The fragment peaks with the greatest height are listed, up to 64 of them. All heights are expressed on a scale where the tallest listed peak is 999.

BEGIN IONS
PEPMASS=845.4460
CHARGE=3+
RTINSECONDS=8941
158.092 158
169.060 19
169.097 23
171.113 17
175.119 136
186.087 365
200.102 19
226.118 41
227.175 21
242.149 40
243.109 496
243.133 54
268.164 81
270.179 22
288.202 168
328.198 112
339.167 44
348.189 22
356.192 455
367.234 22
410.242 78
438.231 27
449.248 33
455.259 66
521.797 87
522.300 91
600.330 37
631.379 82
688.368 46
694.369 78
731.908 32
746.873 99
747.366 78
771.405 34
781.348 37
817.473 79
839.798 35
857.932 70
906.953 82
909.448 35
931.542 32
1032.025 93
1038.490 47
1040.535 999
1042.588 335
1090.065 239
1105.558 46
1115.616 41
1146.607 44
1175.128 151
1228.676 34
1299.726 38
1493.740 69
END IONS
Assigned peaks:
- 158.09: a2
- 169.06: b2-NH3
- 169.10: internal PA
- 171.11: internal GL
- 175.12: y1
- 186.09: b2
- 226.12: internal PQ
- 242.15: internal AGL
- 243.11: b3
- 243.13: internal LE
- 268.16: internal VPA
- 270.18: internal GLV
- 288.20: y2
- 328.20: a4
- 339.17: b4-NH3
- 356.19: b4
- 367.23: internal GLVP
- 438.23: b5-NH3
- 455.26: b5
- 521.80: y9(2+)
- 522.30: y9(2+) M+1
- 631.38: y5
- 746.87: b15(2+)
- 817.47: y7
- 906.95: y16(2+)
- 1032.03: y19-NH3(2+)
- 1040.54: y19(2+)
- 1042.59: y9
- 1090.07: y20(2+)
- 1146.61: y21(2+)
- 1175.13: y22(2+)
- 1299.73: y11
- 1493.74: y13
Sequence: NAGLVPAVVYGGDKEPQSVTLELR with a sodium ion in place of a proton (+21.982 Da); the site is not settled (0.90)
From protein: Large ribosomal subunit protein bL25 (rplY, Q9HVC4); Position in protein: 25-48; Taxon: Pseudomonas aeruginosa; Measured neutral mass: 2533.316 Da

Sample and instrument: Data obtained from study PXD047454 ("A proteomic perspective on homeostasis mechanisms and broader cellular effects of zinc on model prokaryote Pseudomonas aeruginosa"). Sample origin: Pseudomonas aeruginosa PAO1. Recorded for this sample: material: cells; medium: M9 minimal medium; time: 16 h (mid-log phase). Digestion protease: trypsin. Instrument used: Q Exactive.